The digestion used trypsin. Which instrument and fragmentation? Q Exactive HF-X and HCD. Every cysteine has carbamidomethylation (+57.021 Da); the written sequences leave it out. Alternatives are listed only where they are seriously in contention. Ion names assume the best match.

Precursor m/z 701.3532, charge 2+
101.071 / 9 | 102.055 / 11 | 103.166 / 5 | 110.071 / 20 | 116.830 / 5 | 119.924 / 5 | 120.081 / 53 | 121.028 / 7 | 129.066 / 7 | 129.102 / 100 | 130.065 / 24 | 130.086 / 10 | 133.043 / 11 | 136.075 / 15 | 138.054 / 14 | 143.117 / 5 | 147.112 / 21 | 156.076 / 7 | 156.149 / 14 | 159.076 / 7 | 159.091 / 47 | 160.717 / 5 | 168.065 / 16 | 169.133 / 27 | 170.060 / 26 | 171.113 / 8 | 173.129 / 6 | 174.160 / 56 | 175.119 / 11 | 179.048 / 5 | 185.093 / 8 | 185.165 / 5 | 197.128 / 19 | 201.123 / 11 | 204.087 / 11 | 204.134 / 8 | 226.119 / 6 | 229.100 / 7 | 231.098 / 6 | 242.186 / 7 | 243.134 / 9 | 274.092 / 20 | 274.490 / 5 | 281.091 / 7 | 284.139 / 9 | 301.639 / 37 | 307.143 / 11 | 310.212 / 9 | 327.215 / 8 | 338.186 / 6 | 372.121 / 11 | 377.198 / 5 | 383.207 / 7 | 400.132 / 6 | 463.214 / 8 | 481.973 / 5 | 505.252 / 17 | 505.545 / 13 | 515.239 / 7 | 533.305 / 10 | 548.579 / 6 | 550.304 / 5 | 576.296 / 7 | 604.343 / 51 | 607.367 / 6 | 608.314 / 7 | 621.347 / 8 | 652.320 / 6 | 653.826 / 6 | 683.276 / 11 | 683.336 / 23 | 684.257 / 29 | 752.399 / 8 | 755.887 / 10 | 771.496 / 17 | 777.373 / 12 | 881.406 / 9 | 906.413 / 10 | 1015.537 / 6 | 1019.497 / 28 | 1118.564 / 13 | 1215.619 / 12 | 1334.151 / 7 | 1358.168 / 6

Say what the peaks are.
147.112 -> y1; 204.134 -> y2; 463.214 -> y5; 576.296 -> y6; 777.373 -> y8; 906.413 -> y9; 1019.497 -> y10; 1118.564 -> y11; 1215.619 -> y12; 608.314 -> y12++; 284.139 -> b2; 383.207 -> b3; 129.102 -> y1-H2O; 130.086 -> y1-NH3; 102.055 -> imm(E); 159.091 -> imm(W)

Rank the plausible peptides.
WPVLESNIGSDGK (secure, 99%)

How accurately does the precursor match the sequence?
Calc. m/z 701.3541, error -1.2 ppm.

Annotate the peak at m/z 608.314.
The annotation at m/z 608.314 is y12++, which stands for the last 12 residues (PVLESNIGSDGK), charge 2+.

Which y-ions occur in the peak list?
y1, y2, y5, y6, y8, y9, y10, y11 and y12.